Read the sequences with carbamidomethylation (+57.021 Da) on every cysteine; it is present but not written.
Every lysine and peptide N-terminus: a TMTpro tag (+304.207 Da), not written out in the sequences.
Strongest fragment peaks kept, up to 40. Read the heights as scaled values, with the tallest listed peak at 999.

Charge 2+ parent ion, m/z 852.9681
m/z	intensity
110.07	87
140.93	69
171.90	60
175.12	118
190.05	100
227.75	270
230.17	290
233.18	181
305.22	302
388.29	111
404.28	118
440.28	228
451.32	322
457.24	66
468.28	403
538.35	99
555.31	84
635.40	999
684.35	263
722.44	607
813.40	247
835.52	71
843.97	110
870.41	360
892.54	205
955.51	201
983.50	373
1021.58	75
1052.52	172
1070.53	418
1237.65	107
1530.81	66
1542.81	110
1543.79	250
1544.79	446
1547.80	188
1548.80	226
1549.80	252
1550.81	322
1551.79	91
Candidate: YSEEGLSPSK (0.99)
Modified residues: only the fixed ones | Chemical formula: C63[13C]14H123N13[15N]4O25 | Theoretical neutral mass: 1703.9227 Da | Share of listed intensity explained: 62% | Measured neutral mass: 1703.922 Da | Order not fixed by the main ion series: none
Fragment ions: 451.32 is y1; 538.35 is y2; 635.40 is y3; 722.44 is y4; 835.52 is y5; 892.54 is y6; 1021.58 is y7; 1237.65 is y9; 468.28 is b1; 555.31 is b2; 684.35 is b3; 813.40 is b4; 870.41 is b5; 983.50 is b6; 1070.53 is b7; 1052.52 is b7-H2O; 440.28 is a1; 955.51 is a6; 843.97 is precursor-H2O++; 305.22 is intact tag

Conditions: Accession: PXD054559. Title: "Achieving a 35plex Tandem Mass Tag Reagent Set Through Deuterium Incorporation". This sample is of Homo sapiens origin. The sample: material: cells. The digesting enzyme was trypsin. Fragmentation was carried out by HCD.